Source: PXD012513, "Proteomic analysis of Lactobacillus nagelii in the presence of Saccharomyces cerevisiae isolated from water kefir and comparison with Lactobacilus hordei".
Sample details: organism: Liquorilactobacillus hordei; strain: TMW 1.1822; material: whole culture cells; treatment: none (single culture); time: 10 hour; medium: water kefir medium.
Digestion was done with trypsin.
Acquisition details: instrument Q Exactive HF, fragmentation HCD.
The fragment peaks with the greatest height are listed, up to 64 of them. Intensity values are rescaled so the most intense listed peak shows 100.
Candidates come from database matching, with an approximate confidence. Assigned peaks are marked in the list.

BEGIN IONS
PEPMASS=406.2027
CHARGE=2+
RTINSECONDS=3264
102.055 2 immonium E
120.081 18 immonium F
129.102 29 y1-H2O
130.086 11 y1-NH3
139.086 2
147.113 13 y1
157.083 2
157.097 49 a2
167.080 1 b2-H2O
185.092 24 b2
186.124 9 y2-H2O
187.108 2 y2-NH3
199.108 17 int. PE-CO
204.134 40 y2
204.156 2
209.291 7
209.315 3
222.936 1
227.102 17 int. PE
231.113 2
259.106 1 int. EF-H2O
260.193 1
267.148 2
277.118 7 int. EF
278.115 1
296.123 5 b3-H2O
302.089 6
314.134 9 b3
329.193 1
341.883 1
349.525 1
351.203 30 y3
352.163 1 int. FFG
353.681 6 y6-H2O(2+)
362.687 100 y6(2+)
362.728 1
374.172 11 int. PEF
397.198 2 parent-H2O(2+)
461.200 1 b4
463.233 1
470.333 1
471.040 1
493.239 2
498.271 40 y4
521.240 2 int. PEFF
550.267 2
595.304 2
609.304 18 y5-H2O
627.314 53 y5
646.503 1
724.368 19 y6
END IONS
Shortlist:
1) SPEFFGK: 99%
Calculated monoisotopic mass: 810.3912 Da; Mass error: -0.4 ppm; Matched intensity: 92%; Bond coverage: 6 of 6; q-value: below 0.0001; Species: Liquorilactobacillus hordei; Order not fixed by the main ion series: none